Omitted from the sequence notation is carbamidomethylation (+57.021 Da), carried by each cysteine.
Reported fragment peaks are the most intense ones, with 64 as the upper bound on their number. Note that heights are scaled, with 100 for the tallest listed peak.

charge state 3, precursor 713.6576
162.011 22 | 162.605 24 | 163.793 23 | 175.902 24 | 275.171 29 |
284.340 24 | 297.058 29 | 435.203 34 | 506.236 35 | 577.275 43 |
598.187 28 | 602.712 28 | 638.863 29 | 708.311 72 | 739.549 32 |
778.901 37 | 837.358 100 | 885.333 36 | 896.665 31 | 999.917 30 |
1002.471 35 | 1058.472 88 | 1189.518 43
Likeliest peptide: HLDTVSFEEMLEMAACGAK (prob. 90%)
PTMs: only the fixed ones; Monoisotopic mass: 2137.9482 Da; Cleavages seen: 8 of 18; Protein's organism: Mycolicibacterium smegmatis; Residues the ladder does not order: H1-E9, G17-K19
Interpreted peaks: [(275.17, "y(3)"), (435.20, "y(4)"), (506.24, "y(5)"), (577.28, "y(6)"), (708.31, "y(7)"), (837.36, "y(8)"), (1058.47, "b(9)"), (1189.52, "b(10)")]

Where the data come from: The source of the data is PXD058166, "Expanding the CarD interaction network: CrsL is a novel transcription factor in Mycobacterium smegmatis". Source species: Mycolicibacterium smegmatis. The sample: material: cells; genotype: CarD-FLAG; treatment: anhydrotetracycline induction; dose: 1 ng/mL anhydrotetracycline; time: exponential phase (6 h); medium: Middlebrook 7H9 with 0.2% glycerol and 0.05% Tween 80; extract: anti-FLAG immunoprecipitation eluate. The protease here was trypsin. MS/MS on Orbitrap Fusion Lumos, fragmentation by HCD.